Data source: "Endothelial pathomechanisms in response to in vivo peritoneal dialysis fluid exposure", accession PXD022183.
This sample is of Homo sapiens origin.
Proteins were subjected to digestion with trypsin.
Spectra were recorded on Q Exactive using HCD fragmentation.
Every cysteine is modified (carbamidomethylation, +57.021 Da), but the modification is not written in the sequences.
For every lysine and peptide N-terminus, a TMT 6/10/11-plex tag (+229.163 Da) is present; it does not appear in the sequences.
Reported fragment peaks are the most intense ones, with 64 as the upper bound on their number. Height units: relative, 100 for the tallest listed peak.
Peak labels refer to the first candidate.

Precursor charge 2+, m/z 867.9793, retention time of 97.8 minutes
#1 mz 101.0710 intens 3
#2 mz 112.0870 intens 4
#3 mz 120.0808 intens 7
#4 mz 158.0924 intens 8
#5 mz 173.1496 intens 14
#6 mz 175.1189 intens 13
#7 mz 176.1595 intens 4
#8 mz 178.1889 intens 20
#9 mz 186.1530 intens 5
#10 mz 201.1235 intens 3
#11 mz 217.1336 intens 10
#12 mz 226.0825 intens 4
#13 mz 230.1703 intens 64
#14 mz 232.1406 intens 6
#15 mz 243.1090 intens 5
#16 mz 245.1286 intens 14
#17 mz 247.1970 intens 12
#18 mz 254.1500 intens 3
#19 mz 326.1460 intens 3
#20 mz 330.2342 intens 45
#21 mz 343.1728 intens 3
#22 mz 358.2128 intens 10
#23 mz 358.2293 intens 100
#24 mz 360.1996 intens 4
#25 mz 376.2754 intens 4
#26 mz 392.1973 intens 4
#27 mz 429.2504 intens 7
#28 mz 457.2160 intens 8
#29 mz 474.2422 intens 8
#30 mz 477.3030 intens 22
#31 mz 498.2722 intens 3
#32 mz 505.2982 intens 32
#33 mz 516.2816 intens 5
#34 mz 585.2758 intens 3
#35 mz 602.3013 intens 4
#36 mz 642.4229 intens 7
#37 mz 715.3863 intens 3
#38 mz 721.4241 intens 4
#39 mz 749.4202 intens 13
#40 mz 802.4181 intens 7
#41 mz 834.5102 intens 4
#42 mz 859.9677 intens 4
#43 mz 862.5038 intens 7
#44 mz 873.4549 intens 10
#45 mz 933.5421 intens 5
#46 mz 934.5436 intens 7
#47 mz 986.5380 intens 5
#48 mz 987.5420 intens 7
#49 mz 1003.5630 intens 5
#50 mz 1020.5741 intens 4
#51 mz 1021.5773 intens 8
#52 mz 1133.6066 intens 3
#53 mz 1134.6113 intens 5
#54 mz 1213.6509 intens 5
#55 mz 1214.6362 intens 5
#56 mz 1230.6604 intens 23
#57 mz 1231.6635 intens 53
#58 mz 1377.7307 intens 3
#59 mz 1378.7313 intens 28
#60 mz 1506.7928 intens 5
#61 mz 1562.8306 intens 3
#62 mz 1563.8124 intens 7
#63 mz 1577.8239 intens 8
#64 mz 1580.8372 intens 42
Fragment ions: {"y1 +R": 175.1189, "y2 +G": 232.1406, "y3 +Q": 360.1996, "y4 +N": 474.2422, "y5 +Q": 602.3013, "y6 +I": 715.3863, "y7 +S": 802.4181, "y8 +A": 873.4549, "y9 +L": 986.5380, "y10 +F": 1133.6066, "y11 +P": 1230.6604, "y12 +F": 1377.7307, "b1 +Q": 358.2293, "b2 +F": 505.2982, "b4 +PF": 749.4202, "b5 +L": 862.5038, "b6 +A": 933.5421, "b7 +S": 1020.5741, "y1-NH3": 158.0924, "y3-NH3": 343.1728, "y4-NH3": 457.2160, "y5-NH3": 585.2758, "a1": 330.2342, "a2": 477.3030, "a4": 721.4241, "a5": 834.5102, "int. SI": 201.1235, "int. FP-CO": 217.1336, "int. QN": 243.1090, "int. FP": 245.1286, "int. PFL": 358.2128, "int. FPF": 392.1973, "int. PFLA": 429.2504, "int. PFLAS": 516.2816, "immonium Q": 101.0710, "immonium R-NH3": 112.0870, "immonium F": 120.0808, "tag ion": 230.1703}
Rank 1: QFPFLASIQNQGR (near certain, 99%)
Modifications: only the fixed ones | Chemical formula: C76[13C]4H124N21[15N]O21 | Share of listed intensity explained: 64% | Protein match: Azurocidin (AZU1, P20160) | Observed mass: 1733.944 Da